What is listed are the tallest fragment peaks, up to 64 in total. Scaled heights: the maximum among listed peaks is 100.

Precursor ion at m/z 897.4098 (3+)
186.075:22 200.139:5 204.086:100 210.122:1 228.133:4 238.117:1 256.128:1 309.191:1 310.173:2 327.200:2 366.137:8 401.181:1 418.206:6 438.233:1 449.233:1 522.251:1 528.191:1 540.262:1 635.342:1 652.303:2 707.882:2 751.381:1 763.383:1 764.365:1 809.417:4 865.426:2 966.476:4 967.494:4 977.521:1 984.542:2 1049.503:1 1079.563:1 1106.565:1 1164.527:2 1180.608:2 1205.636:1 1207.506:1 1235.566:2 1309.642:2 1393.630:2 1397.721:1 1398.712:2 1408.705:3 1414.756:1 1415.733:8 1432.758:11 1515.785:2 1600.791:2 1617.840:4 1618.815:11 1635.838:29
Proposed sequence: QVVETLTNVN(HexNAc3Hex4)STK 0.90
Mods: an N-glycan of composition HexNAc3Hex4 on N10 | Intensity explained: 72% | Species: Phaeodactylum tricornutum | Observed mass: 2689.208 Da
Matched peaks: 186.08 oxonium HexNAc-H2O | 200.14 a2 | 204.09 oxonium HexNAc | 210.12 b2-H2O | 228.13 b2 | 309.19 b3-H2O | 310.17 b3-NH3 | 327.20 b3 | 366.14 oxonium HexHexNAc | 438.23 b4-H2O | 449.23 y4 | 528.19 oxonium Hex2HexNAc | 540.26 b5-NH3 | 763.38 y7 | 967.49 b9-NH3 | 977.52 y9 | 984.54 b9 | 1106.57 y10 | 1205.64 y11 | 1432.76 Y0 | 1635.84 Y1

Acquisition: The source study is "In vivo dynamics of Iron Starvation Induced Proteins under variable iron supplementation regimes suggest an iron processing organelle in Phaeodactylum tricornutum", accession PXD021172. Derived from Phaeodactylum tricornutum. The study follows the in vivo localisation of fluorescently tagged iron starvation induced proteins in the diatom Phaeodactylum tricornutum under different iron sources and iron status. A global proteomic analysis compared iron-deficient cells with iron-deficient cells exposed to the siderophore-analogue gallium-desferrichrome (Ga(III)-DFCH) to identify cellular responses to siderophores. Conditions of this sample: material: cells. Cleavage enzyme: trypsin. What were the spectra measured on? Q Exactive Plus.